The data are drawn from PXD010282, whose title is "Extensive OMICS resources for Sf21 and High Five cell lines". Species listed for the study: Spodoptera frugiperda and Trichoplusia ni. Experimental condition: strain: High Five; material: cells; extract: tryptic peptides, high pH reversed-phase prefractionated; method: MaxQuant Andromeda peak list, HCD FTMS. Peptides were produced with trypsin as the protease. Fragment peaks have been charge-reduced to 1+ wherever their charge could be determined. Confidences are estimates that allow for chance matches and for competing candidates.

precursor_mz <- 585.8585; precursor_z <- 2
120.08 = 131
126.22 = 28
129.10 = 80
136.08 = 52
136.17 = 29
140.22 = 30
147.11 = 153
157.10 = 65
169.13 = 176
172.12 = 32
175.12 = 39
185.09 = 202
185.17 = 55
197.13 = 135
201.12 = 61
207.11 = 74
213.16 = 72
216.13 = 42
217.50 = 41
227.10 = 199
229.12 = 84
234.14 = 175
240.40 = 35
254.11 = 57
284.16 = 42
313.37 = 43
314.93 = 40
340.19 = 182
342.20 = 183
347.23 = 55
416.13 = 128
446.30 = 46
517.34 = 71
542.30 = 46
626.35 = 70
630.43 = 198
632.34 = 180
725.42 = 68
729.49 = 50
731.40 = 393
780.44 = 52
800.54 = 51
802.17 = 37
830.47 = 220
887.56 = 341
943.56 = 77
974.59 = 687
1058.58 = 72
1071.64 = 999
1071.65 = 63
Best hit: VPSSAVLAVISK [99%]
Modifications: none
Chemical formula: C53H95N13O16
Error: +0.4 ppm
Bonds covered: 11 of 11
What each peak is: 129.10 y1-H2O, 147.11 y1, 157.10 int. PS-CO, 169.13 a2, 185.09 int. PS, 185.17 int. VL-CO, 197.13 b2, 201.12 int. IS, 213.16 int. VL, 216.13 y2-H2O, 234.14 y2, 284.16 b3, 347.23 y3, 446.30 y4, 517.34 y5, 630.43 y6, 725.42 b8, 729.49 y7, 800.54 y8, 887.56 y9, 974.59 y10, 1071.64 y11